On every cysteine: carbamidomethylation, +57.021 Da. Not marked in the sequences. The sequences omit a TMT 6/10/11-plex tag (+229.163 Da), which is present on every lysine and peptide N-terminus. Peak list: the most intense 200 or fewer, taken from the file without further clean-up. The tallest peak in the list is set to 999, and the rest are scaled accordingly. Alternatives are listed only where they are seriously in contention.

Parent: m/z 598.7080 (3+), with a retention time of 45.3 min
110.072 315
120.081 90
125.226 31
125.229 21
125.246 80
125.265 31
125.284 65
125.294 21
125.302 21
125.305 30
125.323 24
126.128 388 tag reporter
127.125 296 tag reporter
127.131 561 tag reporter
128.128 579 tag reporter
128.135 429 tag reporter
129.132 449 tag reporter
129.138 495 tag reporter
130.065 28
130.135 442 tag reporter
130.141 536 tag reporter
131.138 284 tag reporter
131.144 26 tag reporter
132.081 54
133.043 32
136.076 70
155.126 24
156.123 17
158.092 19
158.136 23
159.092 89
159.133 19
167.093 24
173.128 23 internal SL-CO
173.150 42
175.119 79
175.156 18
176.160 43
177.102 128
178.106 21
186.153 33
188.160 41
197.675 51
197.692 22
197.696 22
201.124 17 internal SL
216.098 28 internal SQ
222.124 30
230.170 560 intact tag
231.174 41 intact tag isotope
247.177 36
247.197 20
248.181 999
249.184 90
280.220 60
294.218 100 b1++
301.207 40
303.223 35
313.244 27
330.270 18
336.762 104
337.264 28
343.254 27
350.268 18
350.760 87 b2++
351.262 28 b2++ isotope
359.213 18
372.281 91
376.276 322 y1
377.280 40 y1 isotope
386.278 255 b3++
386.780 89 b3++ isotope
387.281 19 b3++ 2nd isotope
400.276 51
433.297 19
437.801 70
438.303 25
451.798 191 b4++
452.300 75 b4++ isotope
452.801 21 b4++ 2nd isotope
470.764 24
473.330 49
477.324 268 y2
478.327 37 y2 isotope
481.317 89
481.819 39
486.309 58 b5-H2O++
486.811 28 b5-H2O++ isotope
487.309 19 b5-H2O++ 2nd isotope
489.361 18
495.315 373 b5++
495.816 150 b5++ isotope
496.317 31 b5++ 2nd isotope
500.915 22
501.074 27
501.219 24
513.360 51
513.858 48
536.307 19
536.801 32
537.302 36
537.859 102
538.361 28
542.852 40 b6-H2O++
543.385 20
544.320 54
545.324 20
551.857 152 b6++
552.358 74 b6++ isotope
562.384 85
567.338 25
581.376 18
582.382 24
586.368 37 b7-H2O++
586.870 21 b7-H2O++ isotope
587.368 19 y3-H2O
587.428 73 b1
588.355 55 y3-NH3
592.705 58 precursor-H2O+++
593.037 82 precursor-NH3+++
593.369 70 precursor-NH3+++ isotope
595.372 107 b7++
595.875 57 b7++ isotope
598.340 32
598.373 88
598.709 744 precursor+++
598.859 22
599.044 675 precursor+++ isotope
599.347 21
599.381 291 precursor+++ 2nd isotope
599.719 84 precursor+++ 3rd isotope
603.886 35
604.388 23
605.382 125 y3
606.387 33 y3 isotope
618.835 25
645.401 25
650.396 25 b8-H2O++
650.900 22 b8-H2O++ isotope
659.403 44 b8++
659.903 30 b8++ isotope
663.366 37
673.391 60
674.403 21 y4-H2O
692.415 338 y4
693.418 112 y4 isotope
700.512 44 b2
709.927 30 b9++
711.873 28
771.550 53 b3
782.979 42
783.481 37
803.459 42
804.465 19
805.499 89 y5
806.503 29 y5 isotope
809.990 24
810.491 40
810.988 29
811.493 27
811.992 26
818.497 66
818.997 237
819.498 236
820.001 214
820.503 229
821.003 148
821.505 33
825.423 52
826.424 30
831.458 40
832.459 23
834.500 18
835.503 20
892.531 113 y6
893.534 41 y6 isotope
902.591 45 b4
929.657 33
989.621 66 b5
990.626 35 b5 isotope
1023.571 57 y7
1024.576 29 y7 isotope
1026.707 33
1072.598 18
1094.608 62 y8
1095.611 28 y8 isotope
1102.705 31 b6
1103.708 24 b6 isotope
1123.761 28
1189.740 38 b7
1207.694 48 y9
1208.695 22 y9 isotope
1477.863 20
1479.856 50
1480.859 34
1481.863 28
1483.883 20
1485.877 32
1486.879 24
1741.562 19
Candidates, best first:
- KIAMSLSQTK (99%)
Modifications: only the fixed ones
Molecular formula: C71[13C]12H147N16[15N]3O21S
Precursor mass error: -1.8 ppm
Share of listed intensity explained: 64%
Cleavages seen: 9 of 9
Source protein: Cellular retinoic acid-binding protein 1 (RBP2, A0A8C5BPC4)
Residues: 35-44
Measured neutral mass: 1793.102 Da

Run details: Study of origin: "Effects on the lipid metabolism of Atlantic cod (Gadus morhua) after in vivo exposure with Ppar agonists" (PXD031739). organism=Gadus morhua. The sample: material: liver. The sample was digested using trypsin. Instrument used: Q Exactive. Fragmentation used: HCD.